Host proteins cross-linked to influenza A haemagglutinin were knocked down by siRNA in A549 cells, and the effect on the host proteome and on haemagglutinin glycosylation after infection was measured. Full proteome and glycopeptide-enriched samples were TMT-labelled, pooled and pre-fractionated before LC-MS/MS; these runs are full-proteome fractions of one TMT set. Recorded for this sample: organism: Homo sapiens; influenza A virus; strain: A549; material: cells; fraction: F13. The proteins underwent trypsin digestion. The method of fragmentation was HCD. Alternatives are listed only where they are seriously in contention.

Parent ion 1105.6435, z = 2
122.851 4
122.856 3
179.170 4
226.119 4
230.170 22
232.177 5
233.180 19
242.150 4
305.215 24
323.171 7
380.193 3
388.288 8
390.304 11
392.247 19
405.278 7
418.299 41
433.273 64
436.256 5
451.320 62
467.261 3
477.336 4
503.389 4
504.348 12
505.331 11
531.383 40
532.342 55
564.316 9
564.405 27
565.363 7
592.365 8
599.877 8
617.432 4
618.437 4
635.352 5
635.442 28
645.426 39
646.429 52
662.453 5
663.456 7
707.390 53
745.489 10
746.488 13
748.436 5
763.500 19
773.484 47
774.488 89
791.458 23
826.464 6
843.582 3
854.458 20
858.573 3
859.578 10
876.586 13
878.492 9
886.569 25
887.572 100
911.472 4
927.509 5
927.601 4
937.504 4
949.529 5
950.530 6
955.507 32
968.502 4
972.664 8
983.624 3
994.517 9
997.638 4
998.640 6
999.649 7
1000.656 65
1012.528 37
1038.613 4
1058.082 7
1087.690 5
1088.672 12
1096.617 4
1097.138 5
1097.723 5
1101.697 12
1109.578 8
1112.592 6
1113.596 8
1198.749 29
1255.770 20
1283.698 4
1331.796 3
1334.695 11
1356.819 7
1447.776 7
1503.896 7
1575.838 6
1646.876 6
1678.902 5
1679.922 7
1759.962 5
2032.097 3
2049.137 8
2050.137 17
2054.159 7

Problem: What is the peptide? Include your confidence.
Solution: [TMTpro]-SLSDFTGPPQLQALK[TMTpro] 0.99

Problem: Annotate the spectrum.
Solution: 305.215 whole tag, 323.171 internal PPQ, 380.193 internal GPPQ, 392.247 b1, 436.256 internal PPQL, 451.320 y1, 467.261 internal PQLQ, 477.336 a2, 505.331 b2, 564.316 internal PPQLQ, 564.405 y2, 592.365 b3, 599.877 y8^2+, 617.432 y3-H2O, 635.352 internal PPQLQA, 635.442 y3, 707.390 b4, 745.489 y4-H2O, 763.500 y4, 826.464 a5, 854.458 b5, 876.586 y5, 927.509 a6, 937.504 b6-H2O, 955.507 b6, 994.517 b7-H2O, 1012.528 b7, 1101.697 y7, 1109.578 b8, 1198.749 y8, 1255.770 y9, 1334.695 b10, 1356.819 y10, 1447.776 b11, 1503.896 y11, 1575.838 b12, 1646.876 b13, 1759.962 b14
Probable second peptide in the scan: [TMTpro]-LLPQGLAVYASPENK[TMTpro] (2+, m/z 1104.65): 531.383 b2, 565.363 y2, 791.458 y4, 878.492 y5, 949.529 y6, 997.638 b7, 1112.592 y7